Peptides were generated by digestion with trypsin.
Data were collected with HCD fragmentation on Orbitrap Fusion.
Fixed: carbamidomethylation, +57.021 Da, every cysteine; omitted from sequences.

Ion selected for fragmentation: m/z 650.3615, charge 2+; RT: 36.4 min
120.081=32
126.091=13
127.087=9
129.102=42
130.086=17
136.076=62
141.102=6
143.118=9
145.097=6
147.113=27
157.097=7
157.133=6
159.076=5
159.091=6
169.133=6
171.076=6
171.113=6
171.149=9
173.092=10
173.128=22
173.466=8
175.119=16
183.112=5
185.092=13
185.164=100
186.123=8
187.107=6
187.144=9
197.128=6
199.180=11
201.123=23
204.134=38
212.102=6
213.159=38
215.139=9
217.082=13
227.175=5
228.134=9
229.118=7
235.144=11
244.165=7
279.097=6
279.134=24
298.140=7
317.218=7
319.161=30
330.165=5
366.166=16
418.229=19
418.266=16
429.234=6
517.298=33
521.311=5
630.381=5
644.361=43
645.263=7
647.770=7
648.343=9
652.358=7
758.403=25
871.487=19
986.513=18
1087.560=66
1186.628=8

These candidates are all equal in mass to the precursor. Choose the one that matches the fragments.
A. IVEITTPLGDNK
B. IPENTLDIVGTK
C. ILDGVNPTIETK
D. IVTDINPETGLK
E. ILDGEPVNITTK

Final answer: D, IVTDINPETGLK. The matched b and y ions number 4 for A, 2 for B, 3 for C, 11 for D and 3 for E.

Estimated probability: 0.90
Next best: IVTDINPETLGK 0.05
Fragment ions for the first candidate:
mz,ion
185.164,a2
1087.560,y10
644.361,y6
129.102,y1-H2O
213.159,b2
147.113,y1
758.403,y7
871.487,y8
986.513,y9
130.086,y1-NH3
418.266,y4
1186.628,y11
317.218,y3
429.234,b4
330.165,TDI internal